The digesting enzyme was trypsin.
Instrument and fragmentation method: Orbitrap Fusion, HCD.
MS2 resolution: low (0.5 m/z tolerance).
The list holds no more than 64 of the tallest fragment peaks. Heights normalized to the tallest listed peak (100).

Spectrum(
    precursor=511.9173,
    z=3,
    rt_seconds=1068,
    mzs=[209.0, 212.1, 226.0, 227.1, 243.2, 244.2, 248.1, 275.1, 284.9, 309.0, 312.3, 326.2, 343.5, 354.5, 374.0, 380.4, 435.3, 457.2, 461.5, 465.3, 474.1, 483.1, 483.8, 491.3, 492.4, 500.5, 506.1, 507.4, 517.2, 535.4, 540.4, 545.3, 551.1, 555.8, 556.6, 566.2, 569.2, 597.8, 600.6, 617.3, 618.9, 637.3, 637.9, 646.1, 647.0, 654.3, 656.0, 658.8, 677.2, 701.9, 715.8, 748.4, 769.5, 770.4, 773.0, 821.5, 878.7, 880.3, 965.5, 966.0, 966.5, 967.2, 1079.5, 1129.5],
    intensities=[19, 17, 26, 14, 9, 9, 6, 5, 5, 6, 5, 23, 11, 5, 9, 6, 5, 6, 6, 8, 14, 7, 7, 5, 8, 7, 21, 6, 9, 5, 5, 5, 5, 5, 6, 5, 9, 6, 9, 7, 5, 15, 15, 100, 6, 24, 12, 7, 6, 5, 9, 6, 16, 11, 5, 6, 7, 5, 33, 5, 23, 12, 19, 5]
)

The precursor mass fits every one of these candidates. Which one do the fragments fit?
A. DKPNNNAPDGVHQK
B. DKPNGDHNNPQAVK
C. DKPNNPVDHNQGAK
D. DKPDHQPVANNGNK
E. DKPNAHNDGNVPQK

DKPNNPVDHNQGAK, choice C. Compare the matched b and y ions: 11 for A, 8 for B, 15 for C, 5 for D and 5 for E.

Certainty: high
Marked peaks: 275.1 y3 | 517.2 y5 | 654.3 y6 | 965.5 y9 | 1079.5 y10 | 540.4 y10++ | 646.1 y12++ | 244.2 b2 | 569.2 b5 | 880.3 b8 | 566.2 b10++ | 658.8 b12++ | 226.0 b2-H2O | 551.1 b5-H2O | 506.1 precursor-H2O+++